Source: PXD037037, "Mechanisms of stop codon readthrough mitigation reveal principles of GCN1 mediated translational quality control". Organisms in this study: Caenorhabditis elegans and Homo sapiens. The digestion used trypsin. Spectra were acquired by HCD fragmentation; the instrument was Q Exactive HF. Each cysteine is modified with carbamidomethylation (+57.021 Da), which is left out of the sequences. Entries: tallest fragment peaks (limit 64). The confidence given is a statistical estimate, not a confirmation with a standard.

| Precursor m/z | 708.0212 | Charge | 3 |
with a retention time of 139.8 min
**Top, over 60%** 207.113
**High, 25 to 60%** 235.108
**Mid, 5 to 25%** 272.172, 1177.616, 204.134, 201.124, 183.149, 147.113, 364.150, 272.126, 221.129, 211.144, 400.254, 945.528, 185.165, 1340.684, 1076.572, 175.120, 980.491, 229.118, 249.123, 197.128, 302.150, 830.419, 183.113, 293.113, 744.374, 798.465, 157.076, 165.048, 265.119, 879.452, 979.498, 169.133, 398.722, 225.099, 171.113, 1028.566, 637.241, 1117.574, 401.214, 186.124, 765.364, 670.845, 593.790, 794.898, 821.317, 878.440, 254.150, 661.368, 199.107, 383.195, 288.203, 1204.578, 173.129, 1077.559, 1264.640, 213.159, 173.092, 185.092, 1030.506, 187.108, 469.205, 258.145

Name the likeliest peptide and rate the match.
{"AYEVATFYTMFNRQPVGK": "99%"}

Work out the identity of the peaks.
y1 (147.113); y2 (204.134); y4 (400.254); y7 (798.465); y8 (945.528); y9 (1076.572); y10 (1177.616); y11 (1340.684); y11^2+ (670.845); y12^2+ (744.374); y13^2+ (794.898); y14^2+ (830.419); b2 (235.108); b3 (364.150); y2-H2O (186.124); y2-NH3 (187.108); a2 (207.113); int(PV-CO) (169.133); int(VA) (171.113); int(AT) (173.092); int(PV) (197.128); int(EV-CO) (201.124); int(TF-CO) (221.129); int(EV) (229.118); int(TF) (249.123); int(PVG) (254.150); int(YT) (265.119); int(YE) (293.113)

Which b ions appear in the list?
b2 and b3.